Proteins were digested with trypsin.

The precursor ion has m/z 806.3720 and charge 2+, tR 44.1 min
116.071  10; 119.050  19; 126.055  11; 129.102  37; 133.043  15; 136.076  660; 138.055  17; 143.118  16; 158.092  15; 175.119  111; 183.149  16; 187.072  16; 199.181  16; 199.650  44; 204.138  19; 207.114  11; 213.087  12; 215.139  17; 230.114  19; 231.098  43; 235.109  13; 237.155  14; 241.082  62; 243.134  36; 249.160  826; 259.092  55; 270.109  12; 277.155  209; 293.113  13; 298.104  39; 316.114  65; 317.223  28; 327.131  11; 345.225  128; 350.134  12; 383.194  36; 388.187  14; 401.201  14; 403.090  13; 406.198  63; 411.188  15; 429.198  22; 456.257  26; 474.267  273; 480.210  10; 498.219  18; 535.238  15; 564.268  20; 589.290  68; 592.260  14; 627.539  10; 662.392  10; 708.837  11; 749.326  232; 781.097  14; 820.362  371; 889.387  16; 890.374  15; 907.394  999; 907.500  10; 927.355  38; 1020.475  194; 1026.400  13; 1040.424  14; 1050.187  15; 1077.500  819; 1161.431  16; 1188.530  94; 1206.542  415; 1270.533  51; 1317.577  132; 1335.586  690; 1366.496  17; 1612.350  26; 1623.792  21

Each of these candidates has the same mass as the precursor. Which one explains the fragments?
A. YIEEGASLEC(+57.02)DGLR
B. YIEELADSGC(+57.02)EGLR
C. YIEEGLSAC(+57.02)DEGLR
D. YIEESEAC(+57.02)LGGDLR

Option C, YIEEGLSAC(+57.02)DEGLR.

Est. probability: 99%
Annotated peaks:
ion	m/z
y8	907.394
a2	249.160
y10	1077.500
y12	1335.586
immonium Y	136.076
y11	1206.542
y7	820.362
y4	474.267
y6	749.326
b2	277.155
y9	1020.475
y12-H2O	1317.577
y3	345.225
y1	175.119
y11-H2O	1188.530
y5	589.290
internal EEG	316.114
b3	406.198
internal EE-H2O	241.082
internal EE	259.092
internal EE-CO	231.098
internal EEG-H2O	298.104
internal IE	243.134
y4-H2O	456.257
internal IEEG	429.198
a5	564.268
internal IE-CO	215.139
y8-H2O	889.387
internal EG	187.072
y8-NH3	890.374
immonium C(cam)	133.043
y1-NH3	158.092
b4	535.238
b5	592.260
b3-H2O	388.187